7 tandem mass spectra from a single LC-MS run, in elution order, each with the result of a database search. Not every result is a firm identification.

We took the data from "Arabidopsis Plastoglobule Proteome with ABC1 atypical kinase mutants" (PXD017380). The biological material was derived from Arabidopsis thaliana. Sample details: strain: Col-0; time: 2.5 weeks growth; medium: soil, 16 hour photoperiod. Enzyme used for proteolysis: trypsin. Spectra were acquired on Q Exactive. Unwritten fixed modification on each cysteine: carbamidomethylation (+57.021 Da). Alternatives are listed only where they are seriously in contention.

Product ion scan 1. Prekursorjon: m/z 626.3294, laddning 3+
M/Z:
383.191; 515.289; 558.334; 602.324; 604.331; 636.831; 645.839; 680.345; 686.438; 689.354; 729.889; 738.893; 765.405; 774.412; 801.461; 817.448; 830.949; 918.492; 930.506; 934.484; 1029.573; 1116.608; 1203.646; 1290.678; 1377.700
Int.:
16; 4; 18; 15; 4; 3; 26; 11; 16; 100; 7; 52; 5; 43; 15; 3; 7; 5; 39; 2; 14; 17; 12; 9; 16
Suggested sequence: ESLAVSSSSVEDKGNVLR
Conf.: 0.99
Precursor error: +6.7 ppm
Fragment ions: 558.33 y(5) | 686.44 y(6) | 801.46 y(7) | 930.51 y(8) | 1029.57 y(9) | 515.29 y(9)++ | 1116.61 y(10) | 1203.65 y(11) | 602.32 y(11)++ | 1290.68 y(12) | 645.84 y(12)++ | 1377.70 y(13) | 689.35 y(13)++ | 738.89 y(14)++ | 774.41 y(15)++ | 830.95 y(16)++ | 636.83 y(12)-H2O++ | 680.35 y(13)-H2O++ | 729.89 y(14)-H2O++ | 765.41 y(15)-H2O++ | 383.19 b(4)-H2O

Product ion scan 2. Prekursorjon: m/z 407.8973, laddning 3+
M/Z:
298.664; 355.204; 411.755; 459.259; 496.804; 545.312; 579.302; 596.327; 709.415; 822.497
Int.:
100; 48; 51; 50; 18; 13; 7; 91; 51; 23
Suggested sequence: ALNDVLQVHGR
Conf.: 0.60
Other contenders: something else (0.40)
Fragment ions: 596.33 y(5) | 298.66 y(5)++ | 709.42 y(6) | 355.20 y(6)++ | 579.30 y(5)-NH3

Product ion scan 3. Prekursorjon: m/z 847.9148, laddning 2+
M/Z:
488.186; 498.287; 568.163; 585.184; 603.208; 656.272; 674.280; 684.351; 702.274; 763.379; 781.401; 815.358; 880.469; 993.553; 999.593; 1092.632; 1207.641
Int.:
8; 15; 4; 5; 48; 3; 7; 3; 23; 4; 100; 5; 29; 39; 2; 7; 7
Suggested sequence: [-17.0265]-QNFDDVLVPADHVSR
Conf.: 0.99
Precursor error: +5.3 ppm
Fragment ions: 498.29 y(4) | 684.35 y(6) | 781.40 y(7) | 880.47 y(8) | 993.55 y(9) | 1092.63 y(10) | 1207.64 y(11) | 488.19 b(4) | 603.21 b(5) | 702.27 b(6) | 815.36 b(7) | 763.38 y(7)-H2O | 585.18 b(5)-H2O | 674.28 a(6)

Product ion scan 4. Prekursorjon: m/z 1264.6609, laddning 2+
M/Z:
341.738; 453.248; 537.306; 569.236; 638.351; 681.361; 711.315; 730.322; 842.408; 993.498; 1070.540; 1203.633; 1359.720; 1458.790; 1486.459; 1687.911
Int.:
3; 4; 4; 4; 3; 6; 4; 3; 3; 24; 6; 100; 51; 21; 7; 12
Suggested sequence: EM[+15.9949]PVGGAALDLVGVPLPEETFTAAK
Conf.: 0.90
Precursor error: +7.6 ppm
Fragment ions: 537.31 y(5) | 638.35 y(6) | 993.50 y(9) | 1203.63 y(11) | 1359.72 y(13) | 1458.79 y(14) | 842.41 b(9) | 1070.54 b(11) | 569.24 b(6)-H2O | 711.32 b(8)-H2O | 453.25 internal PVGGAA

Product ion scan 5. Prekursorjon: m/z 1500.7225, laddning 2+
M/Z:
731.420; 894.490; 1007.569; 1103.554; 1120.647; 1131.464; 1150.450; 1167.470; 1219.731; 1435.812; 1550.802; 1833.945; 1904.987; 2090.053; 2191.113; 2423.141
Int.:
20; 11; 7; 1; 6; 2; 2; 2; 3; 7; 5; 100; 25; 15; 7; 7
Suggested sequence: WNYDGSSTGQAPGEDSEVILYPQAIFR
Conf.: 0.90
Precursor error: +12.2 ppm
Fragment ions: 731.42 y(6) | 894.49 y(7) | 1007.57 y(8) | 1120.65 y(9) | 1219.73 y(10) | 1435.81 y(12) | 1550.80 y(13) | 1833.95 y(16) | 1904.99 y(17) | 2090.05 y(19) | 2191.11 y(20) | 1167.47 b(11) | 1150.45 b(11)-NH3

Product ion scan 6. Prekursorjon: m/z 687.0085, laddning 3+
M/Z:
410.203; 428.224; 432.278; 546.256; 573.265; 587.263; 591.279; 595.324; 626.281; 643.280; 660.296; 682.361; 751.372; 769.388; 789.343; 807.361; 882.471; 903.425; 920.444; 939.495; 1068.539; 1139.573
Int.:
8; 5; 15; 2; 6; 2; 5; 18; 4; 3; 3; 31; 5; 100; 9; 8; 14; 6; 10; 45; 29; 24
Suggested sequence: EANLYSEIAEGISSYGVTR
Conf.: 0.99
Precursor error: +6.4 ppm
Fragment ions: 595.32 y(5) | 682.36 y(6) | 769.39 y(7) | 882.47 y(8) | 939.50 y(9) | 1068.54 y(10) | 1139.57 y(11) | 428.22 b(4) | 591.28 b(5) | 807.36 b(7) | 920.44 b(8) | 751.37 y(7)-H2O | 410.20 b(4)-H2O | 573.27 b(5)-H2O | 660.30 b(6)-H2O | 789.34 b(7)-H2O | 903.43 b(8)-NH3

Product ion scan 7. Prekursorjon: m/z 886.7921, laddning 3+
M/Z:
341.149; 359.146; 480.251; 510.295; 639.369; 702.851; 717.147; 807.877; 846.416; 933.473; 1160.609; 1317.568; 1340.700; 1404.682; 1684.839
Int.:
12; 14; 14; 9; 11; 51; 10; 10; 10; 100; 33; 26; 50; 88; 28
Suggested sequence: GSLPLLSLDNPFPM[+15.9949]NLPENLFGEK
Conf.: 0.60
Other contenders: something else (0.40)
Fragment ions: 480.25 y(4) | 933.47 y(8) | 1160.61 y(10) | 1404.68 y(12) | 702.85 y(12)++ | 1340.70 y(12)-CH4SO | 341.15 internal PEN